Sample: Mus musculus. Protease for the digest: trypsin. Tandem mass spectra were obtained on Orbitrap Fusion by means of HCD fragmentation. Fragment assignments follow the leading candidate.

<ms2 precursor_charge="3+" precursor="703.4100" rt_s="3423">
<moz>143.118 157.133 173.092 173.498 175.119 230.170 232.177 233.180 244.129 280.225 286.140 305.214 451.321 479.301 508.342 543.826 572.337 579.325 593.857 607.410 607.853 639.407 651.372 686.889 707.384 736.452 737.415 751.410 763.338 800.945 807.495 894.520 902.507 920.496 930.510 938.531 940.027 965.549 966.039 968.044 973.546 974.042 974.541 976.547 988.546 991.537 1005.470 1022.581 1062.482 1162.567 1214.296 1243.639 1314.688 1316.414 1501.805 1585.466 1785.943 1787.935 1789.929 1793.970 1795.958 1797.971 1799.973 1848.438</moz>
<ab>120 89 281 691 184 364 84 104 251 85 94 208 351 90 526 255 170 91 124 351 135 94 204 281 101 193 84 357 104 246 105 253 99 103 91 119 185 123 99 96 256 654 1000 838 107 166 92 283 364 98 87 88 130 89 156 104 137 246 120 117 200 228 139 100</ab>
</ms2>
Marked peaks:
* 286.140 = internal-EVG
* 305.214 = whole tag
* 451.321 = y1
* 479.301 = b3^2
* 508.342 = y2
* 543.826 = b4^2
* 572.337 = b5^2
* 607.410 = y3
* 607.853 = b6^2
* 651.372 = b7^2
* 686.889 = b8^2
* 736.452 = y4
* 751.410 = b9^2
* 800.945 = b10^2
* 807.495 = y5
* 894.520 = y6
* 1022.581 = y8
* 1314.688 = y10
* 1501.805 = b9
Sequences that fit: {"[+304.2071]-GK[+304.2071]YEGASAEVGK[+304.2071]": "99%"}
PTMs: a TMTpro tag on the N-terminus, a TMTpro tag on K2 and a TMTpro tag on K12 | Molecular formula: C75[13C]21H157N17[15N]6O28 | Calculated monoisotopic mass: 2107.2095 Da | Cleavages seen: 10 of 11 | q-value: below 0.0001 | Source protein: Uveal autoantigen with coiled-coil domains and ankyrin repeats (Uaca, Q8CGB3) | Protein positions: 556-567 | Protein's organism: Mus musculus | Measured neutral mass: 2107.208 Da | Residues whose order the peaks leave open: G1-K2